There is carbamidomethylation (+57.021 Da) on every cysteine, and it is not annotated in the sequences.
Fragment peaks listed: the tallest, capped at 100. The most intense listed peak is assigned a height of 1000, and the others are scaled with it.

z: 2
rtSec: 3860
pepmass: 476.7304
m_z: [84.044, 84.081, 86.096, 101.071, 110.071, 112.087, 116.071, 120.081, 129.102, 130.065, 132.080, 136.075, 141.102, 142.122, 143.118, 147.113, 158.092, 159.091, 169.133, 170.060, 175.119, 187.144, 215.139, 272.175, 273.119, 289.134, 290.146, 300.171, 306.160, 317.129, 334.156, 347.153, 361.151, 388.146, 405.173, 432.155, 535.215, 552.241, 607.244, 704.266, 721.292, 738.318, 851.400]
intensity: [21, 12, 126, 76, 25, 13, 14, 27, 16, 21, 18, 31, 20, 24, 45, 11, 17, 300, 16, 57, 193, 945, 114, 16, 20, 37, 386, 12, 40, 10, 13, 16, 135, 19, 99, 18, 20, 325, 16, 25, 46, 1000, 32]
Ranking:
1. TLWFDDR, probability 99%
Formula: C44H61N11O13; Mass error: +1.3 ppm; Backbone bonds with an ion: 6 of 6; Protein: Rhoptry neck protein 2 (RON2, B6KV60); Position in protein: 619-625; Species: Toxoplasma gondii; Order not shown by the fragments: none
Fragment matches: 175.119 y1; 290.146 y2; 405.173 y3; 552.241 y4; 738.318 y5; 851.400 y6; 215.139 b2; 158.092 y1-NH3; 273.119 y2-NH3; 388.146 y3-NH3; 535.215 y4-NH3; 721.292 y5-NH3; 361.151 y5-NH3^2; 187.144 a2; 272.175 int LW-CO; 300.171 int LW; 306.160 int WF-CO; 334.156 int WF; 86.096 imm(L/I); 112.087 imm(R-NH3); 120.081 imm(F); 159.091 imm(W)

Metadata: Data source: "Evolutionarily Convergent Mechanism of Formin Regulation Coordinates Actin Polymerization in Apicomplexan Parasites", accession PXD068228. Taxonomy: Toxoplasma gondii ME49. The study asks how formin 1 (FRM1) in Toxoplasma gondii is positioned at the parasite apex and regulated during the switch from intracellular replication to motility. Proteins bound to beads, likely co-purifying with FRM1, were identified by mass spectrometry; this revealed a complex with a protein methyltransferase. Sample conditions: strain: ME49; extract: in-gel tryptic digest. Digestion enzyme: trypsin. Mass spectrometer: Orbitrap Eclipse.